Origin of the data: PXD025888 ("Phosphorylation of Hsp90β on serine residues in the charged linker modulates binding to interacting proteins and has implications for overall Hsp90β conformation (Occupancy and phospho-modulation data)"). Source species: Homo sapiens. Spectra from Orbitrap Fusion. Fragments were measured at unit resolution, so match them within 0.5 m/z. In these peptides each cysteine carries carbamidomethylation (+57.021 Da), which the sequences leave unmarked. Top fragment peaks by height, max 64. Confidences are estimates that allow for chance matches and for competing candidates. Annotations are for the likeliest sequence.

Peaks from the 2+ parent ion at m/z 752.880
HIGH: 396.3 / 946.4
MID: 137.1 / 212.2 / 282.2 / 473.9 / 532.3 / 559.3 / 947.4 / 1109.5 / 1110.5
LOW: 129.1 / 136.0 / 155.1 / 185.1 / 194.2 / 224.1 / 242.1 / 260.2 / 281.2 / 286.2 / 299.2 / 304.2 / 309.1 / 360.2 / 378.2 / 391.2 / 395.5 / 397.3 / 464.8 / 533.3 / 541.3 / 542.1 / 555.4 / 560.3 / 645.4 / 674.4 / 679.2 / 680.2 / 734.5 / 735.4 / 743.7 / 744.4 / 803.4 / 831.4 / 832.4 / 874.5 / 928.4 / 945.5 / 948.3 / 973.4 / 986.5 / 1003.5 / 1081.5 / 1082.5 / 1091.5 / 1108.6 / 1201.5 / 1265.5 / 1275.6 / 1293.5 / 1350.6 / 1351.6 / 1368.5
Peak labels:
946.4 b8
396.3 y4
947.4 b8 13C
1109.5 b9
282.2 y3-17
473.9 b8^2+
559.3 y5
1110.5 b9 13C
212.2 y2
137.1 y1-18
532.3 b4
541.3 y5-18
299.2 y3
136.0 imm Y
743.7 p-18^2+
1081.5 a9
378.2 y4-18
555.4 b9^2+
831.4 b7
928.4 b8-18
155.1 y1
194.2 y2-18
304.2 b2
397.3 y4 13C
560.3 y5 13C
973.4 y9
1275.6 b11-18
1350.6 b12
533.3 b4 13C
286.2 b2-18
645.4 b5
281.2 y3-18
1091.5 b9-18
1201.5 y11
1351.6 b12 13C
803.4 y7
1293.5 b11
832.4 b7 13C
Call: HR[Label:13C(6)15N(4)]LDLGEDYPSGK[Label:13C(6)15N(2)], confident
Modified residues: a heavy SILAC label on R2 and a heavy SILAC label on K13
Formula: C52[13C]12H99N13[15N]6O22
Calculated monoisotopic mass: 1503.7437 Da
Protein: ATP-dependent RNA helicase DHX15 (DHX15, O43143)
Location: 5-17